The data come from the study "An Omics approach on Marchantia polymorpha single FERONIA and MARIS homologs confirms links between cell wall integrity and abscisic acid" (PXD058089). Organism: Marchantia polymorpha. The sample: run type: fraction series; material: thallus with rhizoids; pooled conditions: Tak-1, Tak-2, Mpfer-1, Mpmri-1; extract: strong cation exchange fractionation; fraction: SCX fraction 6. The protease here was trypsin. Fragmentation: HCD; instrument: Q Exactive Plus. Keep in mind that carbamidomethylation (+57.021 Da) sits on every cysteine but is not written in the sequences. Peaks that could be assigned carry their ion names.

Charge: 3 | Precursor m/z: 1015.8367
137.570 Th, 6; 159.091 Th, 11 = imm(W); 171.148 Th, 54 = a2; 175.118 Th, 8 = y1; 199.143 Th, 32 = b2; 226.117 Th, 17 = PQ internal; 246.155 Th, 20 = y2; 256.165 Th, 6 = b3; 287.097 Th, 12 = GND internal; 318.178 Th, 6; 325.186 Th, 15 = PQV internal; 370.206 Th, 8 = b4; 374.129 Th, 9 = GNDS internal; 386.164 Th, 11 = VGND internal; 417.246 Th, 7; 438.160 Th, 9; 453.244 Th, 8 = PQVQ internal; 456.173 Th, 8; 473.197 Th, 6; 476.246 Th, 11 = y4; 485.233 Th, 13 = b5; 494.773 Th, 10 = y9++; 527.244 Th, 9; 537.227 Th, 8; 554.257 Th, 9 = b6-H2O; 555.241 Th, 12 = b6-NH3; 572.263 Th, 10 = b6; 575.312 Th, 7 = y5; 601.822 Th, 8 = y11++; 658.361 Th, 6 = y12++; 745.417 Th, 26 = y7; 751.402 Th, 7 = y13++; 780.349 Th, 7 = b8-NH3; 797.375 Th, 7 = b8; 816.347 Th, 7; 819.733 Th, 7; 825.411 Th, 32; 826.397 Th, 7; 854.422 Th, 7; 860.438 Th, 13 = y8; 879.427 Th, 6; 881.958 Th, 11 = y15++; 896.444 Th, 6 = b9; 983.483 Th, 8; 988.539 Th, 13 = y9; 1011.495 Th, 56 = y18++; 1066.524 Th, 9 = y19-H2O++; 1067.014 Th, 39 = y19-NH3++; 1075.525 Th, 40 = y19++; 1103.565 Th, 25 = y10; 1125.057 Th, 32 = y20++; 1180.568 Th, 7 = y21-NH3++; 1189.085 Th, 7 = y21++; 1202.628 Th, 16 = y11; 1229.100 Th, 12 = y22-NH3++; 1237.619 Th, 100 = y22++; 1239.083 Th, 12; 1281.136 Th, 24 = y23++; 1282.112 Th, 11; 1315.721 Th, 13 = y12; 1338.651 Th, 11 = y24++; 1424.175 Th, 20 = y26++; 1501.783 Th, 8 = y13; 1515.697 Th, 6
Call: VVGNDSPQVQGSDNFWLVDKDGLVTEAR
ID confidence: 99%
Alternative assignments: none
Theoretical neutral mass: 3044.4839 Da | Precursor error: +1.4 ppm | Backbone bonds with an ion: 21 of 27 | From protein: Malic enzyme (AXG93_473s1040, A0A176W3M0) | Location: 364-391 | Protein's organism: Marchantia polymorpha | Order not fixed by the main ion series: G11-D13, N14-F15, G22-L23, T25-E26